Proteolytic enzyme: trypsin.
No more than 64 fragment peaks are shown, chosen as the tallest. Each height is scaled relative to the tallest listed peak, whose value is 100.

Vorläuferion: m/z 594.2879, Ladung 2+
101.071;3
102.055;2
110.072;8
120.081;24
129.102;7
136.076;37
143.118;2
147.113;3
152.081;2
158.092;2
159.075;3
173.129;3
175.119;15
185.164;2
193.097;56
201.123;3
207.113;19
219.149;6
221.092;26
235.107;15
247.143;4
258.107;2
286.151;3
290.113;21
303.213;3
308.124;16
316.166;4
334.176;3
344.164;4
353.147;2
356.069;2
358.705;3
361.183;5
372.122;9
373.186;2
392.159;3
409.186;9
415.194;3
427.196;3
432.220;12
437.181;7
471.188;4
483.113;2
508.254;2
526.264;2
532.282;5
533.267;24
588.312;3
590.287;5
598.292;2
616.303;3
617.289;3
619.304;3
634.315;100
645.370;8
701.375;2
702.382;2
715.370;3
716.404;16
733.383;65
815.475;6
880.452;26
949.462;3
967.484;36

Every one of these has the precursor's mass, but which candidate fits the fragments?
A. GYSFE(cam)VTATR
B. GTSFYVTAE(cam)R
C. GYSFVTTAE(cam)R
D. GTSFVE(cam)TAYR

Candidate C, GYSFVTTAE(cam)R.

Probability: 0.90
Ion assignments:
- Imm-F, 120.081
- Imm-Y, 136.076
- y1-17, 158.092
- int(VT-28), 173.129
- y1, 175.119
- a2, 193.097
- int(VT), 201.123
- int(SF-28), 207.113
- int(FV-28), 219.149
- b2, 221.092
- int(SF), 235.107
- int(FV), 247.143
- int(AE(cam)), 258.107
- b3-18, 290.113
- b3, 308.124
- int(SFV-18), 316.166
- int(SFV), 334.176
- y2, 361.183
- y3-17, 415.194
- y3, 432.220
- b4-18, 437.181
- y4, 533.267
- y5-18, 616.303
- y5-17, 617.289
- y5, 634.315
- y6-18, 715.370
- y6, 733.383
- y7, 880.452
- y8, 967.484